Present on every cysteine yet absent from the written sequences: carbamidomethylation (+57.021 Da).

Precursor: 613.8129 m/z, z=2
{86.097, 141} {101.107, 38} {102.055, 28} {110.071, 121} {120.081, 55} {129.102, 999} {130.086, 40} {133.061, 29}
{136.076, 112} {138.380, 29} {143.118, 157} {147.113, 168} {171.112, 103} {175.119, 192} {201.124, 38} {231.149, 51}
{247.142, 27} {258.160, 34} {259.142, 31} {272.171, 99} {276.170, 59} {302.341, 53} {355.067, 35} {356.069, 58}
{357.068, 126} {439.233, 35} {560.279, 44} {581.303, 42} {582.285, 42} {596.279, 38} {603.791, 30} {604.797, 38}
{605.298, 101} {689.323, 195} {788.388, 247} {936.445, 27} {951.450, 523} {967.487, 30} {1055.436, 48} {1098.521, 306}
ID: KFYVEQQER (confidence 99%)
PTMs: none | Elemental formula: C55H83N15O17 | Monoisotopic mass: 1225.6091 Da | Precursor error: +1.7 ppm | Precursor neutral mass: 1225.611 Da
Annotation: y(7) = 951.45, y(8) = 1098.52, y(6) = 788.39, y(5) = 689.32, y(1) = 175.12, imm(Y) = 136.08, precursor-NH3^2 = 605.30, b(2) = 276.17, imm(F) = 120.08, y(4) = 560.28, a(1) = 101.11, b(3) = 439.23, b(2)-H2O = 258.16, b(2)-NH3 = 259.14, imm(E) = 102.06

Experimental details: The enzyme used for digestion was trypsin.